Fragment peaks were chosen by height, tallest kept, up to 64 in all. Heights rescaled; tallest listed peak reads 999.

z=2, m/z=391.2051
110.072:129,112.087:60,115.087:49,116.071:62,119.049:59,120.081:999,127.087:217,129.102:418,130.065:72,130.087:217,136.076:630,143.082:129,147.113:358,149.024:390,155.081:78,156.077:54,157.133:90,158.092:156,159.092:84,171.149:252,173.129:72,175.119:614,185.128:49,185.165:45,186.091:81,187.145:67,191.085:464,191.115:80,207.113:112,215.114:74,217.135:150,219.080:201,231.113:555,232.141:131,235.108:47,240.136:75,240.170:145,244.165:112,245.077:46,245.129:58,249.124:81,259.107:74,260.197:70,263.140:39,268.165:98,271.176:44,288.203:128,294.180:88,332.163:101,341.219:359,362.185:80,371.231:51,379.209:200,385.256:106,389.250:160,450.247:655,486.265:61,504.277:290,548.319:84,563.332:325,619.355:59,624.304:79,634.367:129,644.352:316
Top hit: M[+15.9949]AIAFGR
Est. probability: 0.99
Modifications: oxidation on M1
Chemical formula: C34H56N10O9S
Theoretical neutral mass: 780.3952 Da
Mass error: +0.5 ppm
Cleavages seen: 6 of 6
Neutral mass: 780.396 Da
Stretches of unproven order: none
Assignments:
110.072:129 (unassigned),112.087:60 (immonium R-NH3),115.087:49 (unassigned),116.071:62 (unassigned),119.049:59 (unassigned),120.081:999 (immonium F),127.087:217 (unassigned),129.102:418 (unassigned),130.065:72 (unassigned),130.087:217 (unassigned),136.076:630 (unassigned),143.082:129 (unassigned),147.113:358 (unassigned),149.024:390 (unassigned),155.081:78 (b2-CH4SO),156.077:54 (unassigned),157.133:90 (unassigned),158.092:156 (y1-NH3),159.092:84 (unassigned),171.149:252 (unassigned),173.129:72 (unassigned),175.119:614 (y1),185.128:49 (unassigned),185.165:45 (unassigned),186.091:81 (unassigned),187.145:67 (unassigned),191.085:464 (a2),191.115:80 (unassigned),207.113:112 (unassigned),215.114:74 (y2-NH3),217.135:150 (unassigned),219.080:201 (b2),231.113:555 (unassigned),232.141:131 (y2),235.108:47 (unassigned),240.136:75 (unassigned),240.170:145 (unassigned),244.165:112 (unassigned),245.077:46 (unassigned),245.129:58 (unassigned),249.124:81 (unassigned),259.107:74 (unassigned),260.197:70 (unassigned),263.140:39 (unassigned),268.165:98 (b3-CH4SO),271.176:44 (unassigned),288.203:128 (unassigned),294.180:88 (unassigned),332.163:101 (b3),341.219:359 (unassigned),362.185:80 (y3-NH3),371.231:51 (unassigned),379.209:200 (y3),385.256:106 (unassigned),389.250:160 (unassigned),450.247:655 (y4),486.265:61 (unassigned),504.277:290 (unassigned),548.319:84 (unassigned),563.332:325 (y5),619.355:59 (unassigned),624.304:79 (unassigned),634.367:129 (y6),644.352:316 (unassigned)

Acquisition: Digestion protease: trypsin. Mass spectrometer used: Q Exactive.